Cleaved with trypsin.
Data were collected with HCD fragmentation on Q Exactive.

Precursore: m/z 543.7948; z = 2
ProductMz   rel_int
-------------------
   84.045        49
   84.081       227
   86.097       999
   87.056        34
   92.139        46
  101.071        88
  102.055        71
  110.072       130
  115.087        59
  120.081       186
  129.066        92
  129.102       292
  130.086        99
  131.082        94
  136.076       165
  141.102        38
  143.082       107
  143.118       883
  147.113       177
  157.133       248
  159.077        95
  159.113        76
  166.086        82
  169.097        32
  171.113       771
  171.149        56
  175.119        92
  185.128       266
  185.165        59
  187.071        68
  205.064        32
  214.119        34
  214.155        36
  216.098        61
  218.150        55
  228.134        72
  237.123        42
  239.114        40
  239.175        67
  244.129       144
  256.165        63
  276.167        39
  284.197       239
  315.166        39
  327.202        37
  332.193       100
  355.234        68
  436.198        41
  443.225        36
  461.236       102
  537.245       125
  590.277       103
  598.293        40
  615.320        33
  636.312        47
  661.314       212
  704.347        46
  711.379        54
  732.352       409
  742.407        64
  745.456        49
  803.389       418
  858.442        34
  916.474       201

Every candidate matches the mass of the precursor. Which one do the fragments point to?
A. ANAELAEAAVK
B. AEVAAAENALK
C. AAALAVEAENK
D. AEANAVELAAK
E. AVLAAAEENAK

Best fit: E
Matched b and y ions by option: 1 for A, 1 for B, 6 for C, 2 for D and 12 for E.

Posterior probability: 0.99
Explained peaks: E-H2O immonium at 84.05, K-NH3 immonium at 84.08, L/I immonium at 86.10, N immonium at 87.06, E immonium at 102.06, int AA-CO at 115.09, y1-H2O at 129.10, y1-NH3 at 130.09, int AA at 143.08, a2 at 143.12, y1 at 147.11, int LA-CO at 157.13, b2 at 171.11, int LA at 185.13, int AAA at 214.12, y2 at 218.15, int LAA at 256.17, b3 at 284.20, y3-NH3 at 315.17, int LAAA at 327.20, y3 at 332.19, b4 at 355.23, y4-H2O at 443.23, y4 at 461.24, y5 at 590.28, y6 at 661.31, y7 at 732.35, y8 at 803.39, y9 at 916.47